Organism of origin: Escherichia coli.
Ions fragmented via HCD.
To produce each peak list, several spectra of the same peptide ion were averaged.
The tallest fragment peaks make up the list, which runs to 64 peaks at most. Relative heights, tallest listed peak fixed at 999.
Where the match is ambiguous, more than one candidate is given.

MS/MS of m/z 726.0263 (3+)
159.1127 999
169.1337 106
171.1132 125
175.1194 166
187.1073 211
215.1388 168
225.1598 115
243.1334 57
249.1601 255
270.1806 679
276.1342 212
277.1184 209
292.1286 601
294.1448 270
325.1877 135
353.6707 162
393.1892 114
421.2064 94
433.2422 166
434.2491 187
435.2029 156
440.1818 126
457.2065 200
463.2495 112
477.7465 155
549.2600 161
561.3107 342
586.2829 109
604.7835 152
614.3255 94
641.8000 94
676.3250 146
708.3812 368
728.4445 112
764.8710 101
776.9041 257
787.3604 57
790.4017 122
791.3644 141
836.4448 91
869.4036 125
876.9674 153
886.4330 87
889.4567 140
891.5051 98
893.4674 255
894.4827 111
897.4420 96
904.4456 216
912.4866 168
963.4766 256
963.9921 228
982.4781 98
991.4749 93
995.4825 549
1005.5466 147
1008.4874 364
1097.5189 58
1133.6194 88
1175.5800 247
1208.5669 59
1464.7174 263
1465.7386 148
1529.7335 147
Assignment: SVPVQHPMY[+15.9949]IDGQFVTWR [99%]
Explained intensity: 32% | Bond coverage: 9 of 17 | Protein's organism: Escherichia coli | Order taken from the database: S1-V2, P3-V4, Q5-H6, P7-I10, V15-W17
Peak identities: 159.1127 (a2), 175.1194 (y1), 187.1073 (b2), 325.1877 (internal PVQ), 561.3107 (y4), 641.8000 (y10-H2O 2+), 708.3812 (y5), 764.8710 (y12 2+), 836.4448 (y6), 893.4674 (y7), 894.4827 (y7 13C), 897.4420 (y14 2+), 991.4749 (y8-NH3), 995.4825 (y16 2+), 1008.4874 (y8)